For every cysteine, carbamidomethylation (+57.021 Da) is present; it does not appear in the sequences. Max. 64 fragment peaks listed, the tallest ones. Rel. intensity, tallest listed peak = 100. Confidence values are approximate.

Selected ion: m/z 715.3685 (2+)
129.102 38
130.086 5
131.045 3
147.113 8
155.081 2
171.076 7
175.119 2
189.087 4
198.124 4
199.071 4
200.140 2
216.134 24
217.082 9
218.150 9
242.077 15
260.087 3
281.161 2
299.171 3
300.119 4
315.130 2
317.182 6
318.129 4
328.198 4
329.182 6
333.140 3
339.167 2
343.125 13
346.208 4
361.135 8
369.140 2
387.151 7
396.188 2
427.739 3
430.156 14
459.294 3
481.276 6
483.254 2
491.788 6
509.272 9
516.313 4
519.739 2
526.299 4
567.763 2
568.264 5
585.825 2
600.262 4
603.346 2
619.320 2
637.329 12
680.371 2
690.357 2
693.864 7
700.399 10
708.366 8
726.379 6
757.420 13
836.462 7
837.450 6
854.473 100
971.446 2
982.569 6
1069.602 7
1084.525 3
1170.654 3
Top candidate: (+43.01)-SETSKPGPSGLQAK - 0.99
Mods: carbamylation on the N-terminus
Chemical formula: C59H100N18O23
Taxon: Homo sapiens
Order taken from the database: none
Fragment annotation:
129.102 38 y1-H2O
130.086 5 y1-NH3
131.045 3 b1
147.113 8 y1
155.081 2 int. PG
171.076 7 int. TS-H2O
175.119 2 unassigned
189.087 4 int. TS
198.124 4 int. SK-H2O
199.071 4 unassigned
200.140 2 y2-H2O
216.134 24 int. SK
217.082 9 unassigned
218.150 9 y2
242.077 15 b2-H2O
260.087 3 b2
281.161 2 unassigned
299.171 3 int. GLQ
300.119 4 int. ETS-H2O
315.130 2 unassigned
317.182 6 int. TSK
318.129 4 int. ETS
328.198 4 y3-H2O
329.182 6 y3-NH3
333.140 3 a3
339.167 2 int. PGPS
343.125 13 b3-H2O
346.208 4 y3
361.135 8 b3
369.140 2 unassigned
387.151 7 unassigned
396.188 2 int. PGPSG
427.739 3 y9^2
430.156 14 b4-H2O
459.294 3 y4
481.276 6 unassigned
483.254 2 int. PSGLQ
491.788 6 y10^2
509.272 9 int. PGPSGL
516.313 4 y5
519.739 2 unassigned
526.299 4 y11-H2O^2
567.763 2 unassigned
568.264 5 unassigned
585.825 2 y12^2
600.262 4 unassigned
603.346 2 y6
619.320 2 unassigned
637.329 12 unassigned
680.371 2 unassigned
690.357 2 unassigned
693.864 7 unassigned
700.399 10 y7
708.366 8 unassigned
726.379 6 unassigned
757.420 13 y8
836.462 7 y9-H2O
837.450 6 y9-NH3
854.473 100 y9
971.446 2 b10
982.569 6 y10
1069.602 7 y11
1084.525 3 b11
1170.654 3 y12

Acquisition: This one is from Homo sapiens. Experimental condition: clinical group: histologically normal; time: adult; material: CD4+ T cells; extract: basic reversed-phase peptide fractionation; method: basic reversed-phase fractionation, LTQ Orbitrap Elite; fraction: 10. Peptides were produced with trypsin as the protease. Note that fragmentation was by HCD.